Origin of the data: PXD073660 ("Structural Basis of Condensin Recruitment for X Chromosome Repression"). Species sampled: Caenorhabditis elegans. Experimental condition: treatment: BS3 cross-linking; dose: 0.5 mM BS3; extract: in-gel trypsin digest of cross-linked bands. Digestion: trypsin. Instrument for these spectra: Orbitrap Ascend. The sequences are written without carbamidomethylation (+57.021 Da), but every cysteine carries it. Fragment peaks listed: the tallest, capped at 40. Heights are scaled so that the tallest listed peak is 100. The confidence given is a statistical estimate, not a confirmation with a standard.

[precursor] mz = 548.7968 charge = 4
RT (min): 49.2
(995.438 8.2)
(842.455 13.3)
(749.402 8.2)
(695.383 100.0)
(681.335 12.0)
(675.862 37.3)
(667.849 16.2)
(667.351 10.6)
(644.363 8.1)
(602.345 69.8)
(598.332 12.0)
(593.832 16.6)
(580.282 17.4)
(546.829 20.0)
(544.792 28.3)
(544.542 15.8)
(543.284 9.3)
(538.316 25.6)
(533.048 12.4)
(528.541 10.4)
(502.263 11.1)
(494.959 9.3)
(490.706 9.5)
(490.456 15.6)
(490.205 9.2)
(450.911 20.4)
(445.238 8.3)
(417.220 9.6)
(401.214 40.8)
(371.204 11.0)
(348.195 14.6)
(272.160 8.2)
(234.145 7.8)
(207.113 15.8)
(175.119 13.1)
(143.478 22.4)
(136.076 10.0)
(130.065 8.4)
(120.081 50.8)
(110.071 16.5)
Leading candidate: (+26.02)-KLALTASHINQM(+15.99)FPNIHSK (35%)
Observed mass: 2191.158 Da
Fragment ions: H immonium 110.07 | F immonium 120.08 | y(2) 234.15 | y(6)²⁺ 348.20 | y(3) 371.20 | b(12)³⁺ 450.91 | b(10)²⁺ 538.32 | parent-NH3⁴⁺ 544.54 | parent-NH3⁴⁺ iso1 544.79 | b(11)-NH3²⁺ 593.83 | y(5) 598.33 | b(11)²⁺ 602.35 | b(12)-NH3²⁺ 667.35 | b(12)-NH3²⁺ iso1 667.85 | b(12)²⁺ 675.86 | y(6) 695.38 | b(13)²⁺ 749.40 | y(7) 842.46